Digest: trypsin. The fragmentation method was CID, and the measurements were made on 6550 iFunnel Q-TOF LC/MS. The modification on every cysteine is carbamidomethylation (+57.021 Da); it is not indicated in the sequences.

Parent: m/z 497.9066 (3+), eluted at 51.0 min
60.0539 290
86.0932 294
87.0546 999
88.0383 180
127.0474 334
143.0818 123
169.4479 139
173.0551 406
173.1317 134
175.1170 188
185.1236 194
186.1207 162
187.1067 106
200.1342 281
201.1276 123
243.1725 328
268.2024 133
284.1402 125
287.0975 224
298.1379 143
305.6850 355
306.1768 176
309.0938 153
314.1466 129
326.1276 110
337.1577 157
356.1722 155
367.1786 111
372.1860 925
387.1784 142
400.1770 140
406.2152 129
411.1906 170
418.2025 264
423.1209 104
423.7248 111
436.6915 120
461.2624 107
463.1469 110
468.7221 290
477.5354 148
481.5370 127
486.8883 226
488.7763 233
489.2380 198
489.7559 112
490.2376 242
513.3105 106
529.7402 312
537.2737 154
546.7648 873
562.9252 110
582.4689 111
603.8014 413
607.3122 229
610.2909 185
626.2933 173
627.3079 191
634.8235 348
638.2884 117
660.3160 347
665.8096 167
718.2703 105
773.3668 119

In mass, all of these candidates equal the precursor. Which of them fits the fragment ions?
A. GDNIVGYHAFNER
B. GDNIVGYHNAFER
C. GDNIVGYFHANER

C
Ion types: b and y; matched: 9 for A, 8 for B and 11 for C.

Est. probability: 99%
Labelled peaks: 175.1170 (y1); 418.2025 (y3); 489.2380 (y4); 626.2933 (y5); 773.3668 (y6); 468.7221 (y7++); 546.7648 (y9++); 660.3160 (y11++); 173.0551 (b2); 287.0975 (b3); 400.1770 (b4); 372.1860 (a4); 356.1722 (internal FHA); 87.0546 (imm. N); 88.0383 (imm. D)